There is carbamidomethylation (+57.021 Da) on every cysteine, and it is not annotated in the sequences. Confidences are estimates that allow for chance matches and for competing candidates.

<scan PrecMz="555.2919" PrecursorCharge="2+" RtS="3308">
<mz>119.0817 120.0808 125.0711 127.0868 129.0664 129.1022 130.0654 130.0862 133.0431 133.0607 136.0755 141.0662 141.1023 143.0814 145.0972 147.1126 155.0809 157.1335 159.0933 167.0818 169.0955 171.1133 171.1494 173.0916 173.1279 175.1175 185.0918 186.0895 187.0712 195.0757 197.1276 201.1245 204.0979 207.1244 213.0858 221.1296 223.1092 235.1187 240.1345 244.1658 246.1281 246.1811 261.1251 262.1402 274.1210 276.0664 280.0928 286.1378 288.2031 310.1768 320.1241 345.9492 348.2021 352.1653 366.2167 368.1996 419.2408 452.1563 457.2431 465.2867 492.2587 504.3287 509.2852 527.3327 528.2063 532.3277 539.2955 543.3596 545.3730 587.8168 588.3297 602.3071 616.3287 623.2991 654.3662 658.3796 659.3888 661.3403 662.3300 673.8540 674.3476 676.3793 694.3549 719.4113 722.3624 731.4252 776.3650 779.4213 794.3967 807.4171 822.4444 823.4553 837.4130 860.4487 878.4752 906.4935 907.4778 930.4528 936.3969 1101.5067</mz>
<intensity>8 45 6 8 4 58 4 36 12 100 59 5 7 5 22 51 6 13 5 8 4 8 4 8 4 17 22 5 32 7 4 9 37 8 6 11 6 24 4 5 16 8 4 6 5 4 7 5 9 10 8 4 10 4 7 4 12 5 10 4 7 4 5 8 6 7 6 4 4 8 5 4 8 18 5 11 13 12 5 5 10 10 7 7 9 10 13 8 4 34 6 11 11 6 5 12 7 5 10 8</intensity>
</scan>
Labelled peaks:
133.0607	y1 +N
204.0979	y2 +A
419.2408	b4
532.3277	b5 +I
676.3793	b7 +SG
807.4171	b8 +M
906.4935	b9 +V
186.0895	y2-H2O
187.0712	y2-NH3
286.1378	y3-NH3
157.1335	a2
504.3287	a5
779.4213	a8
348.2021	int. PHI
492.2587	int. PHISG
623.2991	int. PHISGM
Shortlist:
  LAPHISGMVAN [confident]
Chemical formula: C48H80N14O14S | Mass error: -0.6 ppm | Bonds covered: 6 of 10 | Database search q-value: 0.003 | From protein: 2-C-methyl-D-erythritol 2,4-cyclodiphosphate synthase (ispF, Q1LLZ4) | Observed mass: 1108.569 Da

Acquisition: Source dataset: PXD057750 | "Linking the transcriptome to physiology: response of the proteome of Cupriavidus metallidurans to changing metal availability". Organism(s): Cupriavidus metallidurans CH34. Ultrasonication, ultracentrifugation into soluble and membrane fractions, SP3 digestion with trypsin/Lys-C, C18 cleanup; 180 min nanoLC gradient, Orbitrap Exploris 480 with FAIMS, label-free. Sample details: medium: Tris-buffered mineral salt medium with sodium gluconate. Cleaved with trypsin. Instrument = Orbitrap Exploris 480; fragmentation = HCD.